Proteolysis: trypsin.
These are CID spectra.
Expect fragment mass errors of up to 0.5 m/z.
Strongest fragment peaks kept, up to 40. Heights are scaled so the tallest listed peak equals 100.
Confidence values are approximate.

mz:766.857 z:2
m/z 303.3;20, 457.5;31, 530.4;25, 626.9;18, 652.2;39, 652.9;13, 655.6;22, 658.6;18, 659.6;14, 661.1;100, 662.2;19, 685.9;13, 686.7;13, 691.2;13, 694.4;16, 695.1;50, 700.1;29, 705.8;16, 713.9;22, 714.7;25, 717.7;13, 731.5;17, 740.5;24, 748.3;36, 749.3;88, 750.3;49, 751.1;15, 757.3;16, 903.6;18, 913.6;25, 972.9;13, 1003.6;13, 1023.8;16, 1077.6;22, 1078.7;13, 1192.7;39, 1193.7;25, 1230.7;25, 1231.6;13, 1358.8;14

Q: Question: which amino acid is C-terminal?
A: Residue: arginine (R).

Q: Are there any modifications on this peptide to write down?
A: Yes, as follows: propionamide on C5.

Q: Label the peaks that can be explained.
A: y2 = 303.3, y4 = 530.4, y7 = 903.6, y8 = 1077.6, y9 = 1192.7, y10(2+) = 661.1, y11(2+) = 717.7, b8 = 1003.6, b10 = 1230.7, b11 = 1358.8, a6 = 731.5, y8 13C = 1078.7, y9 13C = 1193.7, b10 13C = 1231.6

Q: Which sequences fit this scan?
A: VIQDC[+71.0371]EDENIQR
Confidence: good, 90%
Lower-ranked matches: none